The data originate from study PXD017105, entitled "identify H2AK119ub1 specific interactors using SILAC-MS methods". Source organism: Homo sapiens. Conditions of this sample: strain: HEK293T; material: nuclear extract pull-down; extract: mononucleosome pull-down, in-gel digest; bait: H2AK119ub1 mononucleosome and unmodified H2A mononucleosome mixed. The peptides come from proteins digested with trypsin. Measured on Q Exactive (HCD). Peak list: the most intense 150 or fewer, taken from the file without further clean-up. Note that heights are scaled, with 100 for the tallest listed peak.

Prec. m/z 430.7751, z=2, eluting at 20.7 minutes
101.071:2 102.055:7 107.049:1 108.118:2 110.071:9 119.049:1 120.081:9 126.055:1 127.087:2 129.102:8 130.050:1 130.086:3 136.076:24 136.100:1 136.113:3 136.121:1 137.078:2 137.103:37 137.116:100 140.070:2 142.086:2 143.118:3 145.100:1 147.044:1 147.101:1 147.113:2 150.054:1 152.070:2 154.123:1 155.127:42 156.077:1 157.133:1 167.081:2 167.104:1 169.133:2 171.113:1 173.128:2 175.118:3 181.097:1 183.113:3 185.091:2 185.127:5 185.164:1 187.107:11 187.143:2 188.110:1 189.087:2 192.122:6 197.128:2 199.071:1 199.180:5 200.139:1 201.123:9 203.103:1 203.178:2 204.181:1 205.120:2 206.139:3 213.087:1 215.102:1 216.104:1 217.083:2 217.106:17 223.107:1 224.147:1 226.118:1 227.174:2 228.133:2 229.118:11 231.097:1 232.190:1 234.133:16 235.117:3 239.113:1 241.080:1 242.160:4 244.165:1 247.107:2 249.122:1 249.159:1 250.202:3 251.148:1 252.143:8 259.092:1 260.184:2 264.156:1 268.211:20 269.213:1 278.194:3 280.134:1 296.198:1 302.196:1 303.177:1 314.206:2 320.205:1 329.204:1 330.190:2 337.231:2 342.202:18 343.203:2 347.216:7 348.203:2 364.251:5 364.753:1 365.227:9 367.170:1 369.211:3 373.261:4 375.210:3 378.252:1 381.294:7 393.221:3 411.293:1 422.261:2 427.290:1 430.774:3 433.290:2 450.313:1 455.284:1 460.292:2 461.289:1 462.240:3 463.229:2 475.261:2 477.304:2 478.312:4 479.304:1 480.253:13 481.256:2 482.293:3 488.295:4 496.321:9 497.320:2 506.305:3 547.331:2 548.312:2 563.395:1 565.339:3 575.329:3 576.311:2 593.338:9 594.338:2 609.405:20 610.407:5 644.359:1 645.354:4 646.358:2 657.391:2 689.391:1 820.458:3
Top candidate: DK(+8)LDIIK(+8) - 0.99
Chemical formula: C26[13C]12H69N5[15N]4O12; Calculated monoisotopic mass: 859.5350 Da; Error: +0.8 ppm; Explained intensity: 51%; Bonds covered: 6 of 6; Observed mass: 859.536 Da
Ion assignments: [(155.127, "y1"), (268.211, "y2"), (381.294, "y3"), (496.321, "y4"), (609.405, "y5"), (373.261, "y6++"), (252.143, "b2"), (365.227, "b3"), (480.253, "b4"), (593.338, "b5"), (137.116, "y1-H2O"), (250.202, "y2-H2O"), (478.312, "y4-H2O"), (296.198, "y5-H2O++"), (234.133, "b2-H2O"), (235.117, "b2-NH3"), (347.216, "b3-H2O"), (348.203, "b3-NH3"), (462.240, "b4-H2O"), (463.229, "b4-NH3"), (575.329, "b5-H2O"), (576.311, "b5-NH3"), (689.391, "b6-NH3"), (224.147, "a2"), (337.231, "a3"), (565.339, "a5"), (422.261, "prec-NH3++"), (430.774, "prec++"), (342.202, "int. LDI"), (455.284, "int. LDII"), (269.213, "y2 13C"), (343.203, "int. LDI 13C"), (481.256, "b4 13C"), (497.320, "y4 13C"), (594.338, "b5 13C"), (610.407, "y5 13C")]